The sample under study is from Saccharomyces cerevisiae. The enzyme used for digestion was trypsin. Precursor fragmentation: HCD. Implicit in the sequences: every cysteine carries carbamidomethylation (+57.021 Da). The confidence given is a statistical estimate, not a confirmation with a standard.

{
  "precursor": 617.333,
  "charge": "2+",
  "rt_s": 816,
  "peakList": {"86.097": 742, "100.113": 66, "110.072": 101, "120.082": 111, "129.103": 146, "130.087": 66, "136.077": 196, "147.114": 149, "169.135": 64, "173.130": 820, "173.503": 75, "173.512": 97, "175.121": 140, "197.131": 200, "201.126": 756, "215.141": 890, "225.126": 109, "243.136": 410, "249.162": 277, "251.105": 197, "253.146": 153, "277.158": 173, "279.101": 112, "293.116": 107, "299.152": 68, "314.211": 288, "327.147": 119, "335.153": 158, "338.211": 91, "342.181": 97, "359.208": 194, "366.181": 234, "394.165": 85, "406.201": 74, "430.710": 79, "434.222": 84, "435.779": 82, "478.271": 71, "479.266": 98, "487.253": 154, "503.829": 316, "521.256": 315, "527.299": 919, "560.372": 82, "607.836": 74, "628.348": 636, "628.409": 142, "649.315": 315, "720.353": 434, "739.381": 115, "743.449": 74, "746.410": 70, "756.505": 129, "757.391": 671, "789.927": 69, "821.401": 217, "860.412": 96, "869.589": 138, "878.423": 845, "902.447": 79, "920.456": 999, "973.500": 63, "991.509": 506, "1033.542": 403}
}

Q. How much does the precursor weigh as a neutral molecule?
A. 1232.651 Da [(m/z − 1.00728) × 2].

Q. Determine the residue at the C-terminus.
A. R, that is, arginine.

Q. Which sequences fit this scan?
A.
1) SIIYETPAPSR: 99%

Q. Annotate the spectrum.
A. immonium L/I = 86.10 | immonium Y = 136.08 | a2 = 173.13 | y1 = 175.12 | b2 = 201.13 | int. IY-28 = 249.16 | int. IY = 277.16 | int. YE = 293.12 | b3 = 314.21 | y3-17 = 342.18 | y3 = 359.21 | int. YET = 394.17 | int. IYE = 406.20 | y5 = 527.30 | y6 = 628.35 | y7-18 = 739.38 | y7 = 757.39 | y8-18 = 902.45 | y8 = 920.46 | y9 = 1033.54

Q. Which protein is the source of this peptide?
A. Acetolactate synthase small subunit, mitochondrial (ILV6, P25605), residues 62 to 72.

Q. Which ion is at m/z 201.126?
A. m/z 201.126, ion b2, the first 2 residues (SI), charge 1+.

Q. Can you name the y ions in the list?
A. y1, y3, y5, y6, y7, y8 and y9.

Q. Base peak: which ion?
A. m/z 920.456 is labelled y8, which refers to the last 8 residues (YETPAPSR), charge 1+.